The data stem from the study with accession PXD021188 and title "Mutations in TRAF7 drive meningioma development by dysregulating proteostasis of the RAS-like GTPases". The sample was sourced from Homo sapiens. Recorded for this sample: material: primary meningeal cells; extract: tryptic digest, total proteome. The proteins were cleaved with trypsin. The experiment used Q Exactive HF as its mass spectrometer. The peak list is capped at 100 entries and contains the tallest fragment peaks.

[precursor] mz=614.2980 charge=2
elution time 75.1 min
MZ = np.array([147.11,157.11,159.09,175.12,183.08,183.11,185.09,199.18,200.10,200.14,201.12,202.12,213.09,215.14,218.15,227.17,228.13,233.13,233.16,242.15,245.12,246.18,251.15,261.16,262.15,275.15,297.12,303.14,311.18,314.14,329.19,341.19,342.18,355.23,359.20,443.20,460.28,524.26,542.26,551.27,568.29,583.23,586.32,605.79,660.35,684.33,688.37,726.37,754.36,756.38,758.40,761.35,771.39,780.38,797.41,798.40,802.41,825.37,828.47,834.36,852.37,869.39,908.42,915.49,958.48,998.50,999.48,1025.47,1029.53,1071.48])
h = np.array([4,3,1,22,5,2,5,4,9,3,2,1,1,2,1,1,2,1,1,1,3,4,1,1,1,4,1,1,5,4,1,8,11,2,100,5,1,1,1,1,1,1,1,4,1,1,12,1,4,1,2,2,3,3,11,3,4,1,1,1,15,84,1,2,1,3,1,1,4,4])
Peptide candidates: {"RYFTWDPSR": 0.99}
PTMs: none; Explained intensity: 68%; Backbone bonds with an ion: 8 of 8; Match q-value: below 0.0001; Protein: Neutral alpha-glucosidase AB (GANAB, Q14697); Location: 437-445; Species: Homo sapiens; Order taken from the database: none
Marked peaks: 157.11 = y1-H2O; 159.09 = imm. W; 175.12 = y1; 185.09 = internal PS; 213.09 = internal DP; 245.12 = y2-NH3; 262.15 = y2; 303.14 = b2-NH3; 341.19 = y3-H2O; 342.18 = y3-NH3; 359.20 = y3; 551.27 = b4-NH3; 568.29 = b4; 605.79 = prec-NH3 2+; 726.37 = a5; 754.36 = b5; 761.35 = y6; 852.37 = b6-NH3; 869.39 = b6; 908.42 = y7; 1071.48 = y8